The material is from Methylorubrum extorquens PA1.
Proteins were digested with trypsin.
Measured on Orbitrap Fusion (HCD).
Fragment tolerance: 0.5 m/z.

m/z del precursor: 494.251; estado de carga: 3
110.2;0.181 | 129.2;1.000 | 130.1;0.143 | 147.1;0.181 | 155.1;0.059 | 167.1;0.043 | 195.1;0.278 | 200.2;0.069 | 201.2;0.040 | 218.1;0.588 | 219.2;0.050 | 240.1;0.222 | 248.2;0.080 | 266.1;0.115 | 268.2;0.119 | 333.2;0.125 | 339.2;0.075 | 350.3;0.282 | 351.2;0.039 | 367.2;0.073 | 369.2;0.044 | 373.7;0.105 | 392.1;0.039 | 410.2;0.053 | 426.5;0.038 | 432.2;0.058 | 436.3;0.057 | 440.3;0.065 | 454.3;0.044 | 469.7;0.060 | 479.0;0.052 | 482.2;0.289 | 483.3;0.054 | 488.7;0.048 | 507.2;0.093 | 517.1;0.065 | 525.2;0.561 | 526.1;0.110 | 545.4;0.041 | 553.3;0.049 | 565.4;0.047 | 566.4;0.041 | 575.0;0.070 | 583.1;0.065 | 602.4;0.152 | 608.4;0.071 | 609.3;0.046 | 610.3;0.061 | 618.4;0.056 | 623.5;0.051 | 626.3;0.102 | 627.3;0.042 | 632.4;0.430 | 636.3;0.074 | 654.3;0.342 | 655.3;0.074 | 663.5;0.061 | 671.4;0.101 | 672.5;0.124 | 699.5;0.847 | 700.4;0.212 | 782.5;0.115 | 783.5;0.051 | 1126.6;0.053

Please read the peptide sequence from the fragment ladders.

The precursor's neutral mass is 1479.731 Da, given m/z 494.251 and charge 3+.

The y ladder begins at 19.018 (water plus a proton) and is read from the C-terminus:
y1 147.1: +128.1 = K/Q
y2 218.1: +71.0 = A
y3 333.2: +115.1 = D
y4 432.2: +99.0 = V
y5 545.4: +113.2 = L/I
y6 602.4: +57.0 = G
y7 699.5: +97.1 = P
Between the last y ion and the whole peptide (MH+): 781.2 = a stretch of undetermined residues

The b series goes from the N-terminus, and its starting value is a proton (1.007):
b2 195.1: +194.1 = maybe G + H, or P + P; order not shown
b3 266.1: +71.0 = A
b5 410.2: +144.1 = maybe G + S; order not shown
b6 525.2: +115.0 = D
b7 654.3: +129.1 = E
b8 782.5: +128.2 = K/Q

These singly charged ions give only part of the sequence: {194.1}A{144.1}DE(K/Q)PGLVDA(K/Q). Any L could be I.

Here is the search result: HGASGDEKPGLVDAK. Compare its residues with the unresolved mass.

194.1 = HG (calculated 194.080)
144.1 = SG (calculated 144.053)
The peptide's calculated mass is 1479.732 Da.

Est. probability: 99%
Peak assignments:
129.2 y1-H2O
147.1 y1
195.1 b2
200.2 y2-H2O
218.1 y2
248.2 b3-H2O
266.1 b3
333.2 y3
350.3 y7++
410.2 b5
432.2 y4
440.3 b9++
479.0 y9++
507.2 b6-H2O
525.2 b6
526.1 b6 isotope
545.4 y5
575.0 b12++
602.4 y6
608.4 y12++
626.3 a7
632.4 b13++
636.3 b7-H2O
654.3 b7
655.3 b7 isotope
672.5 y14++
699.5 y7
700.4 y7 isotope
782.5 b8
783.5 b8 isotope